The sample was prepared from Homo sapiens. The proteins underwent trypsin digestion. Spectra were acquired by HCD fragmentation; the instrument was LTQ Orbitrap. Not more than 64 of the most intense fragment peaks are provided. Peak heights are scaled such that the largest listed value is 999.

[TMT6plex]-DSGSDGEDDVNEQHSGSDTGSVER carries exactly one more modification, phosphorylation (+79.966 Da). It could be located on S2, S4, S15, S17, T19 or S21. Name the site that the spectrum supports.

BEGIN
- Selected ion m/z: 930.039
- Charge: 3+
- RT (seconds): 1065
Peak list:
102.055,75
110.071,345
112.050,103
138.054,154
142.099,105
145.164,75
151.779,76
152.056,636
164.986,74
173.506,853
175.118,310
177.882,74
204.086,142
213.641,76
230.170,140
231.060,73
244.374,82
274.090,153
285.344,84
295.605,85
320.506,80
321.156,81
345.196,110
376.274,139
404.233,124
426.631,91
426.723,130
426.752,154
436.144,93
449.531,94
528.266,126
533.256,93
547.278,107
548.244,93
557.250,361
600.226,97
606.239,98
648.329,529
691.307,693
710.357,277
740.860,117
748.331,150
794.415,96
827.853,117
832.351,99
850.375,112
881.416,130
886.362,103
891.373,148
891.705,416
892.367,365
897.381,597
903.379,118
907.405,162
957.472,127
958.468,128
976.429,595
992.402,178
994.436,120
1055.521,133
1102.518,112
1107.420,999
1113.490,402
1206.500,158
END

Take y8 at 850.375 and y9 at 907.405: this evidence fits S15 and not S17. y6 at 648.329, y8 at 850.375 and y9 at 907.405: consistent with S15, not with T19. Compatible with y6 at 648.329, y8 at 850.375 and y9 at 907.405: S15. Not compatible: S21. The modification sits at S15, so the peptide is [TMT6plex]-DSGSDGEDDVNEQHS[Phospho]GSDTGSVER.

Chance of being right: 98%
Peaks accounted for: 175.118 [y1], 547.278 [y5], 648.329 [y6], 850.375 [y8], 907.405 [y9], 606.239 [y11²⁺], 345.196 [b1], 691.307 [b5], 748.331 [b6], 992.402 [b8], 1107.420 [b9], 1206.500 [b10], 976.429 [y10-H3PO4], 1113.490 [y11-H3PO4], 557.250 [y11-H3PO4²⁺], 832.351 [y15-H2O²⁺], 892.367 [b15-H3PO4²⁺], 404.233 [a2], 897.381 [precursor-H3PO4³⁺], 231.060 [DD internal], 102.055 [immonium E], 110.071 [immonium H], 230.170 [cleaved tag]